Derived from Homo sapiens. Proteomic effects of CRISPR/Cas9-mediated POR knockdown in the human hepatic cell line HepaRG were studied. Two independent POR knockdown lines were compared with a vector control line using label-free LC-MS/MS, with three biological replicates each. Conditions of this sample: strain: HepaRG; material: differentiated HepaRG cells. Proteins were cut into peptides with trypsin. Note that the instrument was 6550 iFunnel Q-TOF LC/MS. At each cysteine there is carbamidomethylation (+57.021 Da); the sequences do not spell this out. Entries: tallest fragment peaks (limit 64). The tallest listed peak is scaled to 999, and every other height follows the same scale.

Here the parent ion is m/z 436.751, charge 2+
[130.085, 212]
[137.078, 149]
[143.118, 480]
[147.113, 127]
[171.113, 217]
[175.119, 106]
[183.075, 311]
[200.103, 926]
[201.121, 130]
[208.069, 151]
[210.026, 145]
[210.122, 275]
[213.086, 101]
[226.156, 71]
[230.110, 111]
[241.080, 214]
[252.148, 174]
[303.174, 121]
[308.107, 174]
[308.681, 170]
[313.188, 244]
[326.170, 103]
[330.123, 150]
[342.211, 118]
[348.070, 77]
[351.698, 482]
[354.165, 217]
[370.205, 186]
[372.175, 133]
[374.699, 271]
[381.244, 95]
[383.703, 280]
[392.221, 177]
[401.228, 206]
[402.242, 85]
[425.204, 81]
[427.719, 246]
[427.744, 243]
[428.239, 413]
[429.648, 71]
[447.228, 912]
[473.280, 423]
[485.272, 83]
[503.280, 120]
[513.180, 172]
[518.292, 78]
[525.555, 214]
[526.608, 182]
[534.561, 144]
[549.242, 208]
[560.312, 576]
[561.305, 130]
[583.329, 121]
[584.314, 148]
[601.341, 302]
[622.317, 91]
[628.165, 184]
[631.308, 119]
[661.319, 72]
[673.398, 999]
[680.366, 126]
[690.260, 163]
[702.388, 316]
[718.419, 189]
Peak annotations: 175.119: y1 +R, 303.174: y2 +Q, 447.228: y4 +GS, 560.312: y5 +I, 673.398: y6 +I, 401.228: y7++ +Q, 200.103: b2 +AQ, 313.188: b3 +I, 392.221: y7-H2O++, 183.075: b2-NH3, 680.366: b7-H2O, 427.744: precursor-H2O++, 428.239: precursor-NH3++
Candidates:
  AQIIGSQR	0.99
PTMs: none | Chemical formula: C36H65N13O12 | Intensity explained: 37% | Backbone bonds with an ion: 6 of 7 | Protein match: Threonine synthase-like 1 (THNSL1, Q8IYQ7) | Position in protein: 418-425 | Taxon: Homo sapiens | Observed mass: 871.487 Da | Residues the ladder does not order: G5-S6